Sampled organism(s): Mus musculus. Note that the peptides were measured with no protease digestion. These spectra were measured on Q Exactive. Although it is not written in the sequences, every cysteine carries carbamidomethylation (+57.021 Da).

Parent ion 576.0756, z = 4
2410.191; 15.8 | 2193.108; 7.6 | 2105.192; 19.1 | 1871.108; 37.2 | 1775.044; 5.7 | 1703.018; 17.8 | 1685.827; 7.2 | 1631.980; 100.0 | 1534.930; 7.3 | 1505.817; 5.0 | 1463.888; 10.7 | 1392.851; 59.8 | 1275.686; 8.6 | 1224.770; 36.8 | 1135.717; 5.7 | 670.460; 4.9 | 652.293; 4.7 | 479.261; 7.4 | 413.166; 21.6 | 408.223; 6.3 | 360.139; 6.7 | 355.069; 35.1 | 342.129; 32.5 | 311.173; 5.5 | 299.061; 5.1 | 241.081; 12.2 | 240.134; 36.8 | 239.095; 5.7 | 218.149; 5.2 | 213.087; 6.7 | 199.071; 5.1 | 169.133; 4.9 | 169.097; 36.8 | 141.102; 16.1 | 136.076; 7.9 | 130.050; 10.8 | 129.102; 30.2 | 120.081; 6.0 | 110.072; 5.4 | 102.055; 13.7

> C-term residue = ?
That is alanine (A).

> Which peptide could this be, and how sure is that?
1. (+42.01)-SETAPAAPAAPAPVEKTPVKKKA (confidence 0.99)

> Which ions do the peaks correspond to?
ion	m/z
a1	102.055
b1	130.050
AP-CO internal	141.102
AP internal	169.097
y2	218.149
APA internal	240.134
b2-H2O	241.081
APAA internal	311.173
b3-H2O	342.129
b3	360.139
PAAPA internal	408.223
b4-H2O	413.166
PAAPAA internal	479.261
b7-H2O	652.293
y6	670.460
y11	1224.770
y13	1392.851
y14	1463.888
y15	1534.930
y16	1631.980
y17	1703.018
y19	1871.108

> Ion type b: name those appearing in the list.
b1 and b3.

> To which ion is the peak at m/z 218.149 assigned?
The peak at m/z 218.149 belongs to y2, i.e. the last 2 residues (KA), charge 1+.